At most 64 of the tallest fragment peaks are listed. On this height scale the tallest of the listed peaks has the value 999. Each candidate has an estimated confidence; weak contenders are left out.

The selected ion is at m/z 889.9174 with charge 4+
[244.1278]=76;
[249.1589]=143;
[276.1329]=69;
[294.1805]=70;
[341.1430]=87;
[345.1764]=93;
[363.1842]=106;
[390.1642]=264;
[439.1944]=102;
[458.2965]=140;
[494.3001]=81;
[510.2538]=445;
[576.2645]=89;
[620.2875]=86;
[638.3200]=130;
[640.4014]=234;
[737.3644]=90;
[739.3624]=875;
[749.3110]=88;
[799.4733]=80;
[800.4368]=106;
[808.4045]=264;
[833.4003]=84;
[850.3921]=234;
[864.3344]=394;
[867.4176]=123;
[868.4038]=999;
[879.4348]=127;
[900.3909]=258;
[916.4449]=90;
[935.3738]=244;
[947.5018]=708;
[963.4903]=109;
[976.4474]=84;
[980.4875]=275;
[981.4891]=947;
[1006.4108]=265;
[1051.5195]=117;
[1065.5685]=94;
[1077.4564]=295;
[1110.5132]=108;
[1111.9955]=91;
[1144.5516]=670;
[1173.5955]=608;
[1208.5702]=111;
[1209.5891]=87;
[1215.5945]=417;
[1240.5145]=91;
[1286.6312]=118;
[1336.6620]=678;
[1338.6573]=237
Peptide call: KSPLTIC[Carbamidomethyl]FPEYPGSNTYEDAAAYIQ[Deamidated]TQFESK
Estimated confidence: highly likely
PTMs: carbamidomethylation on C7 and deamidation on Q25
Elemental formula: C160H234N36O54S
Calculated monoisotopic mass: 3555.6392 Da
Precursor error: +0.4 ppm
Share of listed intensity explained: 64%
Cleavages seen: 14 of 30
Stretches of unproven order: K1-I6, P9-E10, P12-A20, E29-K31
Ions assigned: {"363.1842": "y3+", "510.2538": "y4+", "638.3200": "y5+", "739.3624": "y6+", "868.4038": "y7+", "981.4891": "y8+", "1144.5516": "y9+", "1215.5945": "y10+", "1286.6312": "y11+", "640.4014": "b6+", "800.4368": "b7+", "947.5018": "b8+", "1173.5955": "b10+", "1336.6620": "b11+", "345.1764": "y3-H2O+", "850.3921": "y7-H2O+", "963.4903": "y8-H2O+", "737.3644": "b13-NH3++", "276.1329": "QF internal", "390.1642": "PEY internal"}

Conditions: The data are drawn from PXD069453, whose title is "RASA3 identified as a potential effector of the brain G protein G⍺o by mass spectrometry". Sample origin: Mus musculus. Conditions of this sample: material: whole brain lysate immunoprecipitate; treatment: anti-Gαo IP, GDP; dose: 100 µM nucleotide; extract: gel plug in-gel tryptic digest. The enzyme used for digestion was trypsin. The instrument used was Q Exactive Plus.